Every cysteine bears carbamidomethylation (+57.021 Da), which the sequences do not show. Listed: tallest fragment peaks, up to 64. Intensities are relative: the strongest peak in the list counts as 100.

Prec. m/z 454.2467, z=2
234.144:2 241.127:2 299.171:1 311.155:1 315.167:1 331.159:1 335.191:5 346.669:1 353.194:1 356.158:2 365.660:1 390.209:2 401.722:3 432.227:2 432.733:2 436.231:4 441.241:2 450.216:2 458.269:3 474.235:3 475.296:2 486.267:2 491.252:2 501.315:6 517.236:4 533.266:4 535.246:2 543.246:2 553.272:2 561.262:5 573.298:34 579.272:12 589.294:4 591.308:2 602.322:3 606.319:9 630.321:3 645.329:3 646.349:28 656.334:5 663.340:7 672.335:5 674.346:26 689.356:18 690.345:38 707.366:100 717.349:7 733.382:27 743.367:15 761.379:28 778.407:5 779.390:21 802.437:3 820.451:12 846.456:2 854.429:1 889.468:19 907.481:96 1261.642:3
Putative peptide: SITRDTSK
Estimated confidence: firm, 99%
Modifications: none; Chemical formula: C36H66N12O15; Explained intensity: 76%; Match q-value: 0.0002
Identified fragments:
234.144 2 y(2)
241.127 2 unknown
299.171 1 unknown
311.155 1 unknown
315.167 1 unknown
331.159 1 unknown
335.191 5 y(3)
346.669 1 unknown
353.194 1 unknown
356.158 2 unknown
365.660 1 unknown
390.209 2 unknown
401.722 3 y(7)-H2O++
432.227 2 unknown
432.733 2 unknown
436.231 4 unknown
441.241 2 b(4)-NH3
450.216 2 y(4)
458.269 3 b(4)
474.235 3 unknown
475.296 2 unknown
486.267 2 int. ITRD
491.252 2 unknown
501.315 6 unknown
517.236 4 unknown
533.266 4 unknown
535.246 2 unknown
543.246 2 unknown
553.272 2 unknown
561.262 5 unknown
573.298 34 b(5)
579.272 12 unknown
589.294 4 y(5)-NH3
591.308 2 unknown
602.322 3 unknown
606.319 9 y(5)
630.321 3 unknown
645.329 3 unknown
646.349 28 a(6)
656.334 5 b(6)-H2O
663.340 7 unknown
672.335 5 unknown
674.346 26 b(6)
689.356 18 y(6)-H2O
690.345 38 y(6)-NH3
707.366 100 y(6)
717.349 7 unknown
733.382 27 a(7)
743.367 15 b(7)-H2O
761.379 28 b(7)
778.407 5 unknown
779.390 21 unknown
802.437 3 y(7)-H2O
820.451 12 y(7)
846.456 2 unknown
854.429 1 unknown
889.468 19 unknown
907.481 96 p
1261.642 3 unknown

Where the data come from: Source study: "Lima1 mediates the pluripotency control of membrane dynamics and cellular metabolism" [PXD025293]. In terms of species, the sample is from Mus musculus. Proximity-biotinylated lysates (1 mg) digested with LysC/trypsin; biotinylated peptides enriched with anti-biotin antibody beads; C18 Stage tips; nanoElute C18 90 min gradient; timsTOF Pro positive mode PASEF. The sample: treatment: proximity-dependent biotinylation of Lima1 interactors; extract: anti-biotin antibody enrichment of biotinylated peptides. The digest was prepared with trypsin. Instrument for these spectra: timsTOF Pro. Note that fragments of known charge are reported as if singly charged.